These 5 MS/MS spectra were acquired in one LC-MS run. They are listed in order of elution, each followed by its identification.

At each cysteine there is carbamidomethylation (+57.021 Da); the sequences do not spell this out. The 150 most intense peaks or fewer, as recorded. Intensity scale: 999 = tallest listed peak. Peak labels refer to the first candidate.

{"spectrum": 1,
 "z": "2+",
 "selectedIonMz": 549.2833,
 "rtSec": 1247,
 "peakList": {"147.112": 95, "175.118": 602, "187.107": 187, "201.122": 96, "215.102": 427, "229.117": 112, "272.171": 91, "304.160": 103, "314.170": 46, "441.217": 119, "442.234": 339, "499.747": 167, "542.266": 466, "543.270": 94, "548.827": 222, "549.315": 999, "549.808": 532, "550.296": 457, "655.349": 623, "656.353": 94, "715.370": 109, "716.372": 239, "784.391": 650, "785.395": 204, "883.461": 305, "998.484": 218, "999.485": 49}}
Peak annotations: 175.12 y1 +R, 304.16 y2 +E, 441.22 y3 +H, 542.27 y4 +T, 655.35 y5 +L, 784.39 y6 +E, 883.46 y7 +V, 442.23 y7^2, 998.48 y8 +D, 499.75 y8^2, 215.10 b2 +VD, 314.17 b3 +V, 187.11 a2, 201.12 internal-VE-CO, 229.12 internal-VE, 543.27 y4 iso1, 656.35 y5 iso1, 785.40 y6 iso1, 999.49 y8 iso1
Peptide call: VDVELTHER, confident, 99%

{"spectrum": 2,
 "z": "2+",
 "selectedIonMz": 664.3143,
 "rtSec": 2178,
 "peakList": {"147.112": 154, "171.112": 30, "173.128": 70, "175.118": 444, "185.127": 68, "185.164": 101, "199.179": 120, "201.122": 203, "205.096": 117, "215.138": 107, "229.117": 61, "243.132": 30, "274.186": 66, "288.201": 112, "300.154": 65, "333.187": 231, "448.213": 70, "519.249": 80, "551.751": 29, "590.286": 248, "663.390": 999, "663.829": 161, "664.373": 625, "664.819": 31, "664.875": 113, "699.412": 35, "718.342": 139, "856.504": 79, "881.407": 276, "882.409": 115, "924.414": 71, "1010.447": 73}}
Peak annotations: 175.12 y1 +R, 333.19 y3 +GT, 448.21 y4 +D, 519.25 y5 +A, 590.29 y6 +A, 718.34 y7 +Q, 881.41 y8 +Y, 1010.45 y9 +E, 205.10 b2 +FG, 171.11 internal-GL, 215.14 internal-LE-CO, 243.13 internal-LE, 300.15 internal-GLE, 882.41 y8 iso1
Peptide call: FGLEYQAADGTR, fairly confident, 90%

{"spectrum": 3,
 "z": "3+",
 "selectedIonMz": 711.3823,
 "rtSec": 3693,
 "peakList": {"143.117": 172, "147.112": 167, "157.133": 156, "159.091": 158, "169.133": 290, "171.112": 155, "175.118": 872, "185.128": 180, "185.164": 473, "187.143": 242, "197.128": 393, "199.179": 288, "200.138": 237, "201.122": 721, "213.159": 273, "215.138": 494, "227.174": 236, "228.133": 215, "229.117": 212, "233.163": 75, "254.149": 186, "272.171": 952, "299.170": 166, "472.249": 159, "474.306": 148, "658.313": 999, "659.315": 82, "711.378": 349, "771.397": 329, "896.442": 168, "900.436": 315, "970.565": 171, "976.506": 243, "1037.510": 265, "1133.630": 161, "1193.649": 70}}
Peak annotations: 175.12 y1 +R, 272.17 y2 +P, 472.25 y4 +AE, 658.31 y6 +GE, 771.40 y7 +L, 900.44 y8 +E, 474.31 b4, 970.57 b10, 1133.63 b11 +Y, 711.38 precursor^3, 659.32 y6 iso1
Peptide call: KVFVPAGSLAYVELGEAEPR, fairly confident, 90%

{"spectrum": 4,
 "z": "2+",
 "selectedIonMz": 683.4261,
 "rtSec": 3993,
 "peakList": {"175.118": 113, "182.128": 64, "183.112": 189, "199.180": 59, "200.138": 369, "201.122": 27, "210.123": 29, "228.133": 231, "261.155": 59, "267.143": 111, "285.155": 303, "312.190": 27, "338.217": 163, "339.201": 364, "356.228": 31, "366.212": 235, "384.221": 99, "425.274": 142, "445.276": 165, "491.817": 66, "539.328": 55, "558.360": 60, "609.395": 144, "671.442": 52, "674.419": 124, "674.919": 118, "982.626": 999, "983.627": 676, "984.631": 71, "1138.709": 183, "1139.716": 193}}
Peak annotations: 261.16 y2 +NK, 445.28 y4 +AL, 558.36 y5 +I, 671.44 y6 +L, 982.63 y9 +PTI, 491.82 y9^2, 1138.71 y11 +GV, 228.13 b2 +QV, 285.16 b3 +G, 384.22 b4 +V, 356.23 y3-H2O, 210.12 b2-H2O, 267.14 b3-H2O, 366.21 b4-H2O, 200.14 a2, 674.42 precursor-H2O^2, 312.19 internal-PTI, 425.27 internal-PTIL, 609.40 internal-PTILIA, 674.92 precursor-H2O^2 iso1, 983.63 y9 iso1, 984.63 y9 iso2, 1139.72 y11 iso1
Peptide call: QVGVPTILIALNK, confident, 99%

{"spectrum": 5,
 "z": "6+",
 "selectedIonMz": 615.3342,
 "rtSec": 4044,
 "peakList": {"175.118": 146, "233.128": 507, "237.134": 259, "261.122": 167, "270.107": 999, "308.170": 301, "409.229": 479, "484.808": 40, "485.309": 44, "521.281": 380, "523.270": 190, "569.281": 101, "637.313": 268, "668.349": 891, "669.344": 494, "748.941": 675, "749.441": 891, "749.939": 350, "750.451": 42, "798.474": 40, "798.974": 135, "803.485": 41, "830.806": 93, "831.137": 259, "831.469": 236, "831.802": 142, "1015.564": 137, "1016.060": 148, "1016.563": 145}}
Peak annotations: 175.12 y1 +R, 409.23 y3 +PH, 523.27 y4 +N, 637.31 y5 +N, 748.94 y13^2, 798.47 y14^2 +V, 1015.56 y18^2, 830.81 y22^3, 237.13 b2 +VH, 308.17 b3 +A, 521.28 b5 +VN, 668.35 b6 +F, 233.13 internal-PY-CO, 261.12 internal-PY, 270.11 internal-PGD, 749.44 y13^2 iso1, 749.94 y13^2 iso2, 831.14 y22^3 iso1, 831.47 y22^3 iso2, 831.80 y22^3 iso3, 1016.06 y18^2 iso1, 1016.56 y18^2 iso2
Peptide call: VHAVNFPGDPYPIHIDATFVPLRPGLIINNPHR, fairly confident, 90%

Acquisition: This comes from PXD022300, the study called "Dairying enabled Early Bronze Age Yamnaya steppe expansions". Experimental condition: organism: Homo sapiens; material: dental calculus (ancient). Protease for the digest: trypsin. Acquisition was done on Q Exactive HF.